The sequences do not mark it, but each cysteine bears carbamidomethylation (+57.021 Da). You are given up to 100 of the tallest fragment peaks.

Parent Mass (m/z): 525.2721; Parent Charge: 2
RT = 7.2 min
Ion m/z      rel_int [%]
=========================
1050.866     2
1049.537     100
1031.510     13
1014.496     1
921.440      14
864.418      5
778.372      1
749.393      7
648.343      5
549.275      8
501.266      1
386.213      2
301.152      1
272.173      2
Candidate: KGDTVYNPR [very high]
Modifications: none | Calculated monoisotopic mass: 1048.5302 Da | Error: -0.5 ppm | Intensity explained: 90% | Measured neutral mass: 1048.530 Da | Residues whose order the peaks leave open: P8-R9
Assigned peaks: p 1049.537; y8 921.440; y4 549.275; y6 749.393; y5 648.343; y7 864.418; y3 386.213; y2 272.173; b3 301.152; b7 778.372; b5 501.266

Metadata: The sample analysed here came from Akkermansia muciniphila ATCC BAA-835. Protease for the digest: trypsin. The experiment used timsTOF Pro as its mass spectrometer.